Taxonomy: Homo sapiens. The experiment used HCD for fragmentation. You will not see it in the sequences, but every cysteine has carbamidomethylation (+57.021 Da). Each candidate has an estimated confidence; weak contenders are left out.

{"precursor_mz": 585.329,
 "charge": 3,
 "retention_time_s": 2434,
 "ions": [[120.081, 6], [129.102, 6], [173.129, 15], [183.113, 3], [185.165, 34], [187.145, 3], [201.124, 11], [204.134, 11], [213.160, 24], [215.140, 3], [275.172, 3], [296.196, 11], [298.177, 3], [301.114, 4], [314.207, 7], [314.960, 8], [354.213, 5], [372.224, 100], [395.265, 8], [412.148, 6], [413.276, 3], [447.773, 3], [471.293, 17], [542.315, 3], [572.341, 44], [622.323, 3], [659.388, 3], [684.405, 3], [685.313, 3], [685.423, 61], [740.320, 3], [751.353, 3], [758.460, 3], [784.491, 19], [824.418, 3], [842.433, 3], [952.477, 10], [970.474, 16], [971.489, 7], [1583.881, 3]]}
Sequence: IVTVQ[Deamidated]DGQQVLTVPAGK (80%); alternatively IVTVQDGQ[Deamidated]QVLTVPAGK (15%)
From protein: GA-binding protein subunit beta-2 (GABPB2, Q8TAK5) | Location: 299-315 | Measured neutral mass: 1752.965 Da
Fragment ions for the first candidate:
m/z 204.134: y2
m/z 275.172: y3
m/z 372.224: y4
m/z 471.293: y5
m/z 572.341: y6
m/z 685.423: y7
m/z 784.491: y8
m/z 213.160: b2
m/z 314.207: b3
m/z 413.276: b4
m/z 542.315: b5
m/z 842.433: b8
m/z 970.474: b9
m/z 129.102: y1-H2O
m/z 354.213: y4-H2O
m/z 447.773: y9-H2O++
m/z 296.196: b3-H2O
m/z 395.265: b4-H2O
m/z 824.418: b8-H2O
m/z 952.477: b9-H2O
m/z 185.165: a2
m/z 173.129: int VT-CO
m/z 183.113: int VT-H2O
m/z 187.145: int LT-CO
m/z 201.124: int VT
m/z 215.140: int LT
m/z 298.177: int TVP
m/z 301.114: int DGQ